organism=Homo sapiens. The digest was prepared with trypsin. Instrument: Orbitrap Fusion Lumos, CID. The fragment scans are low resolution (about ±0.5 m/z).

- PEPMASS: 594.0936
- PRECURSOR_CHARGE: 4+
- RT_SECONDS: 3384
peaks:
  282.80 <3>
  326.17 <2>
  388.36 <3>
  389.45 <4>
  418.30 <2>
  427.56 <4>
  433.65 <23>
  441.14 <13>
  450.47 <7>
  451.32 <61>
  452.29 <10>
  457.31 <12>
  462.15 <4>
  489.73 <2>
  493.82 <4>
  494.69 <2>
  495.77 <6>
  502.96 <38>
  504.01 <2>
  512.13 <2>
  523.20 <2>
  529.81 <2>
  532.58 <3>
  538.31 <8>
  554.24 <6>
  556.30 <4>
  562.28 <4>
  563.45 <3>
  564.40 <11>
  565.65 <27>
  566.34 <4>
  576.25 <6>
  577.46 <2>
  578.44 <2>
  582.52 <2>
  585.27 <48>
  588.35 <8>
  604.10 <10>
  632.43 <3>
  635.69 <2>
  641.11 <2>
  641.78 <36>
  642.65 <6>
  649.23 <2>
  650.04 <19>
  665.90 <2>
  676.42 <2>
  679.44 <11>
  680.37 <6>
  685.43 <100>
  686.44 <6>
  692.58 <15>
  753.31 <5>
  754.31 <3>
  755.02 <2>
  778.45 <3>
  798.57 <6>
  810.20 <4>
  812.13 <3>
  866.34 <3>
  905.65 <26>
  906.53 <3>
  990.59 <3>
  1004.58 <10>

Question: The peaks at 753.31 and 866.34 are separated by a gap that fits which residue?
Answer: The gap equals 113.03 and corresponds to leucine or isoleucine (L/I), which has a residue mass of 113.08.

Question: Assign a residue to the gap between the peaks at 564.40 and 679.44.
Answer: A residue mass of 115.03, that of aspartate (D), matches the observed gap of 115.04.

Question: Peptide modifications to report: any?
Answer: Yes, this peptide has a TMTpro tag on the N-terminus, oxidation on M1, a TMTpro tag on K6 and a TMTpro tag on K13.

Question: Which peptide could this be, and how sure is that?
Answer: {"[TMTpro]-M[Oxidation]EGDLK[TMTpro]APEVDIK[TMTpro]": "99%"}

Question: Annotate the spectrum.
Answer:
451.32,y1
502.96,y6^2+
538.31,y7^2+
564.40,y2
650.04,b6^2+
679.44,y3
680.37,y3 isotope
685.43,b7^2+
753.31,b4
778.45,y4
798.57,b9^2+
866.34,b5
905.65,b11^2+
1004.58,y6

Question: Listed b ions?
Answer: b4, b5, b6, b7, b9 and b11.

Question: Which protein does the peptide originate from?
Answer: Neuroblast differentiation-associated protein AHNAK (AHNAK, Q09666), residues 4026 to 4038.